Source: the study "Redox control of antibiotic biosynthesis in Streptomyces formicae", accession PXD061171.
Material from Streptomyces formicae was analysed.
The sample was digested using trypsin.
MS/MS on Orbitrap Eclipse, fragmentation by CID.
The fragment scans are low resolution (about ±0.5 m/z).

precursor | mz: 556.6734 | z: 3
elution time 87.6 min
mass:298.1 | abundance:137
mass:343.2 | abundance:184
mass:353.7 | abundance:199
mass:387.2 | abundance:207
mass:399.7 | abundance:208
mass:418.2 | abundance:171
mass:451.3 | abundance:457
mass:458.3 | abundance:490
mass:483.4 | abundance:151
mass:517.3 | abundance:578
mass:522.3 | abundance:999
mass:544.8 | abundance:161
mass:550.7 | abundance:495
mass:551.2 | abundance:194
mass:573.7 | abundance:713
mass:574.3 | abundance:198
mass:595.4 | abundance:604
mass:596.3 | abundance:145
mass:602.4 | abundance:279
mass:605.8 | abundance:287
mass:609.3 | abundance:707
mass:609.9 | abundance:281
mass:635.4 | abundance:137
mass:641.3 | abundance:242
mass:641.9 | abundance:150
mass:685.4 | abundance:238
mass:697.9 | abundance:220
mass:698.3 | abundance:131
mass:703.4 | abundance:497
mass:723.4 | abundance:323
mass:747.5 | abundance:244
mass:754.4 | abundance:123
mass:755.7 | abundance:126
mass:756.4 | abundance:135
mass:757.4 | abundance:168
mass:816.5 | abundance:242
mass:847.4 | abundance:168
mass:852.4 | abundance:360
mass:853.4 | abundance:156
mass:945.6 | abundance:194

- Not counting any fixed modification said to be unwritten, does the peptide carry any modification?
  Yes, the peptide is modified: a TMTpro tag on the N-terminus.

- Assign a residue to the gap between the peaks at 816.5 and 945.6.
  The step is 129.1; glutamate (E) has residue mass 129.0 and matches it.

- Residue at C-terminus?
  R, that is, arginine.

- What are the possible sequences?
  (+304.21)-LLATLEQHALVR
Probability: 0.99

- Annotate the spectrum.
  387.2 [y3], 458.3 [y4], 483.4 [y8 2+], 550.7 [precursor-H2O 3+], 595.4 [y5], 596.3 [y5 M+1], 602.4 [b3], 605.8 [b8 2+], 641.3 [b9 2+], 685.4 [b4-H2O], 697.9 [b10 2+], 703.4 [b4], 723.4 [y6], 747.5 [b11 2+], 816.5 [b5], 852.4 [y7], 853.4 [y7 M+1], 945.6 [b6]

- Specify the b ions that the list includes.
  b3, b4, b5, b6, b8, b9, b10 and b11.

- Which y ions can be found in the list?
  y3, y4, y5, y6, y7 and y8.

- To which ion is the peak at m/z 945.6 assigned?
  m/z 945.6: b6, the first 6 residues (LLATLE), charge 1+.